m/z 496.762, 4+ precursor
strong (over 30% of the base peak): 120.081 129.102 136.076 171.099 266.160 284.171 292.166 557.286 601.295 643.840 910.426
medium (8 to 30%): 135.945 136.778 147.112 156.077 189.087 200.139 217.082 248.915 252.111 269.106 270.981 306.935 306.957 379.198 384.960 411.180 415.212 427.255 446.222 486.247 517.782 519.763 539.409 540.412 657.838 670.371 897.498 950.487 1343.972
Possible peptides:
- YKSESEILHNILAAMHK: 99%
Calculated mass: 1983.0248 Da | Matched intensity: 65% | Bonds covered: 11 of 16 | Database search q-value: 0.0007
What each peak is: 129.10 -> y1-18; 557.29 -> y5; 601.30 -> b10^2; 284.17 -> y2; 136.08 -> immonium Y; 292.17 -> b2; 266.16 -> y2-18; 670.37 -> y6; 517.78 -> y9^2; 189.09 -> int SE-28; 486.25 -> y4; 950.49 -> b8; 415.21 -> y3; 657.84 -> b11^2; 269.11 -> int MH; 897.50 -> y8; 217.08 -> int SE; 252.11 -> int HN; 147.11 -> y1; 411.18 -> int AAMH; 379.20 -> b3

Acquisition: Proteins were digested with trypsin. Instrument for these spectra: Orbitrap Fusion.